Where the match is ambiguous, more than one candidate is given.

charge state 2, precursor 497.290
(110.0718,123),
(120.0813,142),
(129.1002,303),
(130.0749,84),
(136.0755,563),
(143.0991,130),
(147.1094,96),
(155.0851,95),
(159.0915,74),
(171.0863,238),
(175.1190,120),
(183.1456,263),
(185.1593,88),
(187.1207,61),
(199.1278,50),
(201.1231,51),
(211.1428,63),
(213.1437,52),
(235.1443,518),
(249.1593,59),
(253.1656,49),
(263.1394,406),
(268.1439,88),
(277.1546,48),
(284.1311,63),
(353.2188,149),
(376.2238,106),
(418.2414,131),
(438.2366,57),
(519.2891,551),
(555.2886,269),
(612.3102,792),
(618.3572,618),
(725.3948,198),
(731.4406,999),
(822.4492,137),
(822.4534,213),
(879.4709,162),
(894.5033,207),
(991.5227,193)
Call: VYLVTGVSR [secure]
Theoretical neutral mass: 992.5655 Da
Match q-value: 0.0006
Precursor neutral mass: 992.565 Da
Peak annotations: [(175.1190, "y1"), (418.2414, "y4"), (519.2891, "y5"), (618.3572, "y6"), (731.4406, "y7"), (894.5033, "y8"), (263.1394, "b2"), (376.2238, "b3"), (235.1443, "a2"), (201.1231, "int. VT"), (249.1593, "int. YL-CO"), (277.1546, "int. YL"), (136.0755, "Y immonium")]

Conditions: Digestion was done with trypsin.